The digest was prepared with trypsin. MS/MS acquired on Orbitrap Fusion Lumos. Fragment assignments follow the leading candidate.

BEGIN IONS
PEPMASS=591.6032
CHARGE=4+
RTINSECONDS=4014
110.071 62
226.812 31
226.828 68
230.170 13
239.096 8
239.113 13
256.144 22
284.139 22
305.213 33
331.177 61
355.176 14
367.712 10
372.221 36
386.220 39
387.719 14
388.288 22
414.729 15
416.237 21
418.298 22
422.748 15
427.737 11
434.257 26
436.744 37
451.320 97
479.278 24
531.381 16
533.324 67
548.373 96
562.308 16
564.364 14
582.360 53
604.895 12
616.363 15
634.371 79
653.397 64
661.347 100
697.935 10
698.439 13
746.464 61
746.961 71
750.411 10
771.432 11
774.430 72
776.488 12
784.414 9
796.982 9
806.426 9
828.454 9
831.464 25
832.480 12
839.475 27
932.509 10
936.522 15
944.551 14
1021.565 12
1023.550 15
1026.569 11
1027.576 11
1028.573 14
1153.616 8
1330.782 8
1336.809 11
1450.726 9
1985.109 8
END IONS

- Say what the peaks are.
  451.32 = y1 +K[TMTpro], 548.37 = y2 +P, 776.49 = y4 +DL, 604.90 = y5++ +K[TMTpro], 697.94 = y6++ +W, 746.46 = y7++ +P, 796.98 = y8++ +T, 418.30 = b1 +[TMTpro]-I, 533.32 = b2 +D, 634.37 = b3 +T, 771.43 = b4 +H, 386.22 = b4++, 436.74 = b5++ +T, 616.36 = b3-H2O, 427.74 = b5-H2O++, 831.46 = internal PWK[TMTpro]D, 944.55 = internal PWK[TMTpro]DL, 110.07 = imm. H, 305.21 = tag ion, 698.44 = y6++ 13C, 746.96 = y7++ 13C

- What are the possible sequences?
    [TMTpro]-IDTHTPWK[TMTpro]DLPK[TMTpro] [high, 99%]

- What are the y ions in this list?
  y1, y2, y4, y5, y6, y7 and y8.

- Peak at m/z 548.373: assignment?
  The signal at m/z 548.373 corresponds to y2, namely the last 2 residues (PK), charge 1+.